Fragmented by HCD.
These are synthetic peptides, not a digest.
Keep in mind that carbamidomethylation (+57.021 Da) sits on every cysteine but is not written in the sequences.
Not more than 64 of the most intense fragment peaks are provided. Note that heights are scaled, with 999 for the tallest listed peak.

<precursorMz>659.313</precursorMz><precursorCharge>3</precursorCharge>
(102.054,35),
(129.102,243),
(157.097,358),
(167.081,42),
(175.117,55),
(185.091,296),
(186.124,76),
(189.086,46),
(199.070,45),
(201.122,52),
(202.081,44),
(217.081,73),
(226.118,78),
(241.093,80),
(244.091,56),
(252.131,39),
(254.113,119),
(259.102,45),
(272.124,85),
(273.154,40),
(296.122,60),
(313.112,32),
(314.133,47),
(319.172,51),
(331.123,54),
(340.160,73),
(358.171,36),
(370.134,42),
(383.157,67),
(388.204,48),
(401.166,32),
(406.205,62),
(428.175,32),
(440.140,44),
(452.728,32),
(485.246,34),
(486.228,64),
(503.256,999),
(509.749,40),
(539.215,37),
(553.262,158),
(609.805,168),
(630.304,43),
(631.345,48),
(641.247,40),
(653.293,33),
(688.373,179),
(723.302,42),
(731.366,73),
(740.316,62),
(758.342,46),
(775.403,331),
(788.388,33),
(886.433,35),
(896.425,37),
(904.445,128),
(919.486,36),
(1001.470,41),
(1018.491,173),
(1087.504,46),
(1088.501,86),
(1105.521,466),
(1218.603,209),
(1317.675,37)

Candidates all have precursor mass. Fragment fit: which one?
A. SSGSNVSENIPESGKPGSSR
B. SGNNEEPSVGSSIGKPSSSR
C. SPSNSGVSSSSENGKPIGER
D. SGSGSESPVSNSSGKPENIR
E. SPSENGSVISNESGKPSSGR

Final answer: E, SPSENGSVISNESGKPSSGR.

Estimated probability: 99%
Ions assigned: y1 175.117, y3 319.172, y4 406.205, y5 503.256, y5(2+) 252.131, y6 631.345, y7 688.373, y8 775.403, y8(2+) 388.204, y9 904.445, y9(2+) 452.728, y10 1018.491, y10(2+) 509.749, y11 1105.521, y11(2+) 553.262, y12 1218.603, y12(2+) 609.805, y13 1317.675, y15(2+) 731.366, y16(2+) 788.388, y18(2+) 896.425, y19(3+) 630.304, b2 185.091, b3 272.124, b4 401.166, y5-H2O 485.246, y5-NH3 486.228, y9-H2O 886.433, y10-NH3 1001.470, y11-H2O 1087.504, y11-NH3 1088.501, b2-H2O 167.081, b3-H2O 254.113, b4-H2O 383.157, b7-H2O 641.247, b8-H2O 740.316, a2 157.097, GK internal 186.124, SE-CO internal 189.086, SE-H2O internal 199.070, IS internal 201.122, SN internal 202.081, SE internal 217.081, NGS-H2O internal 241.093, EN internal 244.091, NGS internal 259.102, SGK internal 273.154, PSE-H2O internal 296.122, SEN-H2O internal 313.112, PSE internal 314.133, SEN internal 331.123, NGSV internal 358.171, PSEN internal 428.175, immonium E 102.054